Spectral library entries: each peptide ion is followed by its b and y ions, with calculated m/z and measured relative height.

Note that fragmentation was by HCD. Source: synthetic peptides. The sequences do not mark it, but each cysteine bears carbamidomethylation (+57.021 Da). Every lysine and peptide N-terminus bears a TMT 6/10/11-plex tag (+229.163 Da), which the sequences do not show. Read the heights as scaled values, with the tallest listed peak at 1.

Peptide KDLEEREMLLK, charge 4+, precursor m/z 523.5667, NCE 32
294.218[0.077] (b1(2+))
351.731[1.000] (b2(2+))
376.276[0.527] (y1)
408.273[0.077] (b3(2+))
410.580[0.176] (b6(3+))
453.594[0.121] (b7(3+))
472.794[0.747] (b4(2+))
489.360[0.583] (y2)
497.274[0.165] (b8(3+))
509.818[0.209] (y6(2+))
534.969[0.121] (b9(3+))
537.316[0.264] (b5(2+))
572.664[0.099] (b10(3+))
574.339[0.835] (y7(2+))
602.444[0.198] (y3)
695.402[0.747] (y9(2+))
733.484[0.143] (y4)
752.916[0.132] (y10(2+))
801.950[0.066] (b9(2+))
862.527[0.176] (y5)

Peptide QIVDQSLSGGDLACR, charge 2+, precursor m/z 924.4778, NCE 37
175.119[0.260] (y1)
335.150[0.050] (y2)
358.229[1.000] (b1)
406.187[0.060] (y3)
471.313[0.500] (b2)
519.271[0.880] (y4)
570.381[0.250] (b3)
634.298[0.020] (y5)
685.408[0.580] (b4)
691.319[0.040] (y6)
748.341[0.090] (y7)
813.467[0.190] (b5)
835.373[0.140] (y8)
900.499[0.200] (b6)
948.457[0.100] (y9)
1013.583[0.090] (b7)
1035.489[0.160] (y10)
1100.615[0.060] (b8)
1157.636[0.020] (b9)
1163.547[0.490] (y11)
1214.658[0.020] (b10)
1278.574[0.250] (y12)
1329.685[0.190] (b11)
1377.643[0.240] (y13)
1442.769[0.030] (b12)
1490.727[0.190] (y14)

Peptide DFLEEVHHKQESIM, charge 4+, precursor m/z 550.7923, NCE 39
150.058[0.730] (y1)
263.142[0.100] (y2)
345.197[0.600] (b1)
492.266[1.000] (b2)
531.964[0.330] (b9(3+))
550.285[0.320] (b7(2+))
574.651[0.220] (b10(3+))
605.350[0.390] (b3)
617.665[0.500] (b11(3+))
646.676[0.250] (b12(3+))
669.364[0.150] (y9(2+))
734.392[0.350] (b4)
863.435[0.650] (b5)
962.503[0.460] (b6)
1099.562[0.090] (b7)

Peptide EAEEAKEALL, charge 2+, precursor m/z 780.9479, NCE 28
359.213[0.130] (b1)
430.250[0.040] (b2)
558.819[0.140] (b6(2+))
559.292[0.110] (b3)
623.340[0.310] (b7(2+))
658.859[0.570] (b8(2+))
688.335[0.100] (b4)
715.401[1.000] (b9(2+))
759.372[0.040] (b5)
802.524[0.040] (y5)
873.561[0.090] (y6)
1002.603[0.060] (y7)
1131.646[0.030] (y8)
1202.683[0.090] (y9)

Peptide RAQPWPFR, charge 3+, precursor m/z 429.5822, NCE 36
175.119[0.620] (y1)
193.639[0.130] (b1(2+))
210.124[0.060] (y3(2+))
229.158[0.060] (b2(2+))
293.187[0.210] (b3(2+))
322.187[0.080] (y2)
341.714[0.250] (b4(2+))
351.690[0.030] (y5(2+))
386.271[0.020] (b1)
419.240[1.000] (y3)
434.753[0.620] (b5(2+))
457.308[0.260] (b2)
483.280[0.140] (b6(2+))
556.814[0.100] (b7(2+))
585.367[0.070] (b3)
605.319[0.160] (y4)
682.420[0.030] (b4)
702.372[0.330] (y5)
830.431[0.020] (y6)
868.499[0.060] (b5)
901.468[0.060] (y7)

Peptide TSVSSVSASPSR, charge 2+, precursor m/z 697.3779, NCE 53
175.119[1.000] (y1)
262.151[0.072] (y2)
331.218[0.629] (b1)
359.204[0.402] (y3)
418.250[0.938] (b2)
446.236[0.144] (y4)
517.318[0.495] (b3)
604.350[0.557] (b4)
691.382[0.567] (b5)
703.373[0.031] (y7)
790.451[0.124] (b6)
877.483[0.124] (b7)
976.506[0.021] (y10)
1063.538[0.021] (y11)

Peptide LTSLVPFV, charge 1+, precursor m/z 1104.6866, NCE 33
265.155[0.020] (y2)
343.254[0.120] (b1)
362.207[0.060] (y3)
444.302[0.100] (b2)
461.276[0.010] (y4)
531.334[0.400] (b3)
644.418[1.000] (b4)
743.486[0.700] (b5)
987.608[0.010] (b7)

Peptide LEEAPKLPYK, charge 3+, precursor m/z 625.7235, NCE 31
318.700[0.040] (y3(2+))
343.254[0.170] (b1)
376.276[0.180] (y1)
472.297[0.160] (b2)
539.339[0.050] (y2)
553.871[0.020] (y5(2+))
563.847[0.370] (b6(2+))
601.339[0.240] (b3)
602.397[0.410] (y6(2+))
620.389[1.000] (b7(2+))
636.392[0.770] (y3)
637.915[0.340] (y7(2+))
672.377[0.210] (b4)
702.437[0.200] (y8(2+))
749.476[0.170] (y4)
750.447[0.110] (b9(2+))
766.958[0.300] (y9(2+))
1203.786[0.020] (y6)
1239.771[0.020] (b7)

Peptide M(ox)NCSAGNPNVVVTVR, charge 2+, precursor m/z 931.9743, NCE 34
175.119[1.000] (y1)
274.187[0.150] (y2)
375.235[0.400] (y3)
377.206[0.300] (b1)
474.303[0.300] (y4)
491.249[0.090] (b2)
573.372[0.350] (y5)
651.279[0.080] (b3)
672.440[0.120] (y6)
738.311[0.090] (b4)
786.483[0.040] (y7)
809.348[0.100] (b5)
866.370[0.070] (b6)
883.536[0.840] (y8)
980.413[0.470] (b7)
997.579[0.140] (y9)
1054.600[0.310] (y10)
1125.637[0.280] (y11)
1191.508[0.040] (b9)
1212.670[0.240] (y12)
1290.577[0.070] (b10)
1372.700[0.110] (y13)
1389.645[0.040] (b11)
1486.743[0.190] (y14)